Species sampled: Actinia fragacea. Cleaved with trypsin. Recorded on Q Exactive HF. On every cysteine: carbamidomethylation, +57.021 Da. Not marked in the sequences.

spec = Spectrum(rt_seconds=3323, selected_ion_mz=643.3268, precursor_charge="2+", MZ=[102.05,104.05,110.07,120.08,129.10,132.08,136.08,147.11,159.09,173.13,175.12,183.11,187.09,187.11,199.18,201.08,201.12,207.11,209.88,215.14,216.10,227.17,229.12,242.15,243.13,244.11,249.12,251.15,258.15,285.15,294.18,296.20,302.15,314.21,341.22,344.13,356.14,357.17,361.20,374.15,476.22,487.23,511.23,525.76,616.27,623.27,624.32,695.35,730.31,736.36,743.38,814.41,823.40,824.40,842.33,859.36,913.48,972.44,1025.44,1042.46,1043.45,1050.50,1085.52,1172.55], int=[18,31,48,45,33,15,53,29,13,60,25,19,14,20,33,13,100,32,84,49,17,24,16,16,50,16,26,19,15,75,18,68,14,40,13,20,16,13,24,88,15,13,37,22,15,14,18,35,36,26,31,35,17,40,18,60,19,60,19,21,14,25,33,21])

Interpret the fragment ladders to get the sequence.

The precursor sits at m/z 643.3268 with charge 2+, so the neutral mass is 1284.639 Da.

The y ladder begins at 19.018 (water plus a proton) and is read from the C-terminus:
y 374.15: +355.13 = unidentified residues
y 487.23: +113.08 = L/I
y 616.27: +129.04 = E
y 730.31: +114.04 = N
y 859.36: +129.05 = E
y 972.44: +113.08 = L/I
y 1085.52: +113.08 = L/I
y 1172.55: +87.03 = S
Mass difference, last y ion to MH+: 113.10 = L/I

The b ions, taken from the N-terminus, build up from a proton (1.007):
b2 201.12: +200.11 = a gap that may be L/I + S, or T + V (this step gives no order)
b3 314.21: +113.09 = L/I

Combined: LSLLENEL{355.13}. These steps give only the mass of each gap. L = Leu or Ile.

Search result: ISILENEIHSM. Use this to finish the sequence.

HSM weighs 355.131, for the gap of 355.13.
Total: 1284.638 Da calculated, 1284.639 Da from the precursor.

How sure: 0.99
Peak assignments: {"374.15": "y3+", "487.23": "y4+", "616.27": "y5+", "730.31": "y6+", "859.36": "y7+", "972.44": "y8+", "1085.52": "y9+", "1172.55": "y10+", "201.12": "b2+", "314.21": "b3+", "356.14": "y3-H2O+", "842.33": "y7-NH3+", "183.11": "b2-H2O+", "296.20": "b3-H2O+", "173.13": "a2+", "357.17": "LEN internal", "102.05": "imm. E", "104.05": "imm. M", "110.07": "imm. H"}